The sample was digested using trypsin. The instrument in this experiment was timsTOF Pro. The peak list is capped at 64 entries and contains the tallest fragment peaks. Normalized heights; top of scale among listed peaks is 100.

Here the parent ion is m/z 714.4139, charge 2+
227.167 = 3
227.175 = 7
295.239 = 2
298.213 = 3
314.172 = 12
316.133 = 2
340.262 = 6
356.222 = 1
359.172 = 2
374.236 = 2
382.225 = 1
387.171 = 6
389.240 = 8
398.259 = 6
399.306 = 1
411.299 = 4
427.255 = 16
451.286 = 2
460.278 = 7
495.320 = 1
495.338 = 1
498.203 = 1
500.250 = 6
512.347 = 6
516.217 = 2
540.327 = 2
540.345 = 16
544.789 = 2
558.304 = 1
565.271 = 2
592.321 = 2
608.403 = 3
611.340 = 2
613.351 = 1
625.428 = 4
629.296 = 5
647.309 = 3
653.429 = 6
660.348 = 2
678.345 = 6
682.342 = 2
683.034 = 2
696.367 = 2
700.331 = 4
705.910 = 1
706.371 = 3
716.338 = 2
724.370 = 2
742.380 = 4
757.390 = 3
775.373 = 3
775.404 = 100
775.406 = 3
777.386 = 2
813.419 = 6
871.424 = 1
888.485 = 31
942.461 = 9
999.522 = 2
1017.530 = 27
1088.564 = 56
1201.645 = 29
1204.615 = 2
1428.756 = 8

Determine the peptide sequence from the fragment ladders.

The precursor ion at m/z 714.4139 carries charge 2+, so its neutral mass is 1426.813 Da.

y series, C-terminal end first, starting from the mass of water plus a proton (19.018):
y 389.240: +370.222 = residues not identified by this step
y 460.278: +71.038 = A
y 678.345: +218.067 = a mass that would fit A + M(+15.99), or M + S
y 775.404: +97.059 = P
y 888.485: +113.081 = L/I
y 1017.530: +129.045 = E
y 1088.564: +71.034 = A
y 1201.645: +113.081 = L/I
From the last y ion up to MH+: 226.18 = perhaps L/I + L/I

b ions: N-terminus first, starting mass one proton (1.007):
b2 227.175: +226.168 = perhaps L/I + L/I
b3 340.262: +113.087 = L/I
b4 411.299: +71.037 = A
b5 540.345: +129.046 = E
b6 653.429: +113.084 = L/I

Sequence with mass gaps: [gap 226.168]LAELP[gap 218.067]A[gap 370.222]. Any L could be I.

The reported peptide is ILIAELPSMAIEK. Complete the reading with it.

- IL: calculated 226.168, observed 226.168
- SM: calculated 218.073, observed 218.067
- IEK: calculated 370.222, observed 370.222
The peptide's calculated mass is 1426.811 Da.

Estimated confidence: 99%
Fragment assignments: 227.175 -> b2, 298.213 -> internal LIA, 314.172 -> internal IAE, 316.133 -> internal PSM, 340.262 -> b3, 387.171 -> internal PSMA, 389.240 -> y3, 411.299 -> b4, 427.255 -> internal LIAE, 460.278 -> y4, 512.347 -> a5, 540.345 -> b5, 544.789 -> y10^2, 592.321 -> y11-H2O^2, 625.428 -> a6, 629.296 -> internal PSMAIE, 653.429 -> b6, 660.348 -> y6-H2O, 678.345 -> y6, 705.910 -> precursor-NH3^2, 757.390 -> y7-H2O, 775.404 -> y7, 888.485 -> y8, 999.522 -> y9-H2O, 1017.530 -> y9, 1088.564 -> y10, 1201.645 -> y11